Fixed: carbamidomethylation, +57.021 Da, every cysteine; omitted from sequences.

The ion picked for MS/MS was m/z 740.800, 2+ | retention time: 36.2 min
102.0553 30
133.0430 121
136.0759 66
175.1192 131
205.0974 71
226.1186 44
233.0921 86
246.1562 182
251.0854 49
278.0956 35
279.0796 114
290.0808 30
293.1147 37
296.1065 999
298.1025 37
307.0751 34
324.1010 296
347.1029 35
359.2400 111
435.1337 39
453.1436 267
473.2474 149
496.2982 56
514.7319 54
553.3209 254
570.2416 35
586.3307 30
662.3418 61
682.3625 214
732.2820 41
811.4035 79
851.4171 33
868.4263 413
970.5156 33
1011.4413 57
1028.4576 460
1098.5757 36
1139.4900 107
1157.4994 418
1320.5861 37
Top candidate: CYECGEEGHLAR
ID confidence: very strong
Other candidates: none close
Calculated mass: 1479.5871 Da | Intensity explained: 83% | Protein match: CCHC-type domain-containing protein (DPMN_000110, A0A9D4RP81) | Position in protein: 156-167 | Precursor neutral mass: 1479.585 Da
Identified fragments:
102.0553 30 Imm-E
133.0430 121 a1
136.0759 66 Imm-Y
175.1192 131 y1
205.0974 71 ?
226.1186 44 ?
233.0921 86 ?
246.1562 182 y2
251.0854 49 ?
278.0956 35 ?
279.0796 114 ?
290.0808 30 int. EC
293.1147 37 int. YE
296.1065 999 a2
298.1025 37 ?
307.0751 34 ?
324.1010 296 b2
347.1029 35 int. ECG
359.2400 111 y3
435.1337 39 b3-H2O
453.1436 267 b3
473.2474 149 ?
496.2982 56 y4
514.7319 54 y9^2
553.3209 254 y5
570.2416 35 ?
586.3307 30 ?
662.3418 61 ?
682.3625 214 y6
732.2820 41 parent-NH3^2
811.4035 79 y7
851.4171 33 ?
868.4263 413 y8
970.5156 33 ?
1011.4413 57 ?
1028.4576 460 y9
1098.5757 36 ?
1139.4900 107 y10-H2O
1157.4994 418 y10
1320.5861 37 ?

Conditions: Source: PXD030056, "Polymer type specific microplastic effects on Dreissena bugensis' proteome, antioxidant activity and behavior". Species of origin: Dreissena rostriformis bugensis. Quagga mussels (Dreissena bugensis) were exposed for nine days to microplastic particles of polyamide, polyethylene terephthalate, polystyrene or polylactic acid, or to ground mussel shell as a natural particle control. Behaviour, antioxidant enzyme activity and the digestive gland proteome were compared between exposure groups. The sample: material: digestive gland. Digestion protease: trypsin. The instrument was Q Exactive HF-X.